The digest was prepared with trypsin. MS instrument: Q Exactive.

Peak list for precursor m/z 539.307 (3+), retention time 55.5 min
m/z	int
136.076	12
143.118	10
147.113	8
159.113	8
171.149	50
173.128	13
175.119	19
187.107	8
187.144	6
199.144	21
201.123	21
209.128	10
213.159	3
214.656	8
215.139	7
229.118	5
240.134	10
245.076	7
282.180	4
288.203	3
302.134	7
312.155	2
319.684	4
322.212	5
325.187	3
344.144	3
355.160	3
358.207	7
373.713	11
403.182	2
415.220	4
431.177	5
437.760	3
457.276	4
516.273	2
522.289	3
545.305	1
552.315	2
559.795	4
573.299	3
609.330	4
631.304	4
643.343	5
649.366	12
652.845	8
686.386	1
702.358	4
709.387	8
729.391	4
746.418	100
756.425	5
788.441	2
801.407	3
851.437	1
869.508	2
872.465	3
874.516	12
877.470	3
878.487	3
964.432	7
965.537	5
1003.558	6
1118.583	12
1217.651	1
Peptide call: VVLSVDEKPPYTIR - secure
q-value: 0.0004 | Measured neutral mass: 1614.899 Da | Order not shown by the fragments: Y11-T12
Labelled peaks: 136.08 imm. Y, 159.11 internal SV-CO, 171.15 a2, 173.13 internal LS-CO, 175.12 y1, 187.11 internal SV, 187.14 internal TI-CO, 199.14 b2, 201.12 internal LS, 213.16 internal VL, 215.14 internal TI, 245.08 internal DE, 288.20 y2, 302.13 internal SVD, 325.19 y5++, 344.14 internal VDE, 373.71 y6++, 415.22 internal LSVD, 431.18 internal SVDE, 437.76 y7++, 552.32 y4, 559.80 y9++, 609.33 y10++, 649.37 y5, 652.85 y11++, 709.39 y12++, 729.39 y6-NH3, 746.42 y6, 874.52 y7, 1003.56 y8, 1118.58 y9, 1217.65 y10